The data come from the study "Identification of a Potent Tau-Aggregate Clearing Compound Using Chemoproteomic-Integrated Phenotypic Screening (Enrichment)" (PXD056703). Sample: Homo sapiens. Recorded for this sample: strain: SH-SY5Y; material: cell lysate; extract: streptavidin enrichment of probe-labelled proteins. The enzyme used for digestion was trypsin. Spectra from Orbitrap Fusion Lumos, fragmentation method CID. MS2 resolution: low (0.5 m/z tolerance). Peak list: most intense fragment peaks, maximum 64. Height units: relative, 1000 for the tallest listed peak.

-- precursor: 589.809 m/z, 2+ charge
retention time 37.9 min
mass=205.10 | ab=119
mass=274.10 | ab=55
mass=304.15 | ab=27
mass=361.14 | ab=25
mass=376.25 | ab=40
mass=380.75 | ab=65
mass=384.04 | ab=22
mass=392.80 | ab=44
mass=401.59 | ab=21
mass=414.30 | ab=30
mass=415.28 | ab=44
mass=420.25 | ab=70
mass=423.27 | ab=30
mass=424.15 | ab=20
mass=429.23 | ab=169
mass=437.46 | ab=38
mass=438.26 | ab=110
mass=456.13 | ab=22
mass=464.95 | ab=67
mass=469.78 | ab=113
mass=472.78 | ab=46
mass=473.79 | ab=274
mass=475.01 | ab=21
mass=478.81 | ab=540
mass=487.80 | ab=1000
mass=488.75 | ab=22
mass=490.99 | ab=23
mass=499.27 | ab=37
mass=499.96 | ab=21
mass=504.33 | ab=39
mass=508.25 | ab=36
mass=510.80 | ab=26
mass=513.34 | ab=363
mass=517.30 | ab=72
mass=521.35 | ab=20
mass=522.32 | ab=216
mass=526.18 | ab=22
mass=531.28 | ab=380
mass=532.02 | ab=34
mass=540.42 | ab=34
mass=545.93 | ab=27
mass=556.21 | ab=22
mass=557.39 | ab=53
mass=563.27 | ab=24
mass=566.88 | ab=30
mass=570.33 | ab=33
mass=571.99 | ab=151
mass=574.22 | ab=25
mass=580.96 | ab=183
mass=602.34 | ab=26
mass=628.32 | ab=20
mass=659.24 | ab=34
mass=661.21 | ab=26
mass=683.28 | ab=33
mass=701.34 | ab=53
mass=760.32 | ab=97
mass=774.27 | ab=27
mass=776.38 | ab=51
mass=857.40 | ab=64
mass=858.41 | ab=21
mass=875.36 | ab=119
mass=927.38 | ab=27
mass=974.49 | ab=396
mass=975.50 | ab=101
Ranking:
1. TGDEK[TMT6plex]DVSV: 99%
Molecular formula: C46[13C]4H84N11[15N]O20
Share of listed intensity explained: 60%
Backbone bonds with an ion: 6 of 8
Species: Homo sapiens
Neutral mass: 1177.603 Da
Annotated peaks: 205.10: y2+ | 274.10: b3+ | 304.15: y3+ | 429.23: b6-H2O++ | 438.26: b6++ | 478.81: b7-H2O++ | 487.80: b7++ | 522.32: b8-H2O++ | 531.28: b8++ | 580.96: precursor-H2O++ | 760.32: b5+ | 776.38: y5+ | 857.40: b6-H2O+ | 875.36: b6+ | 974.49: b7+ | 975.50: b7+ iso1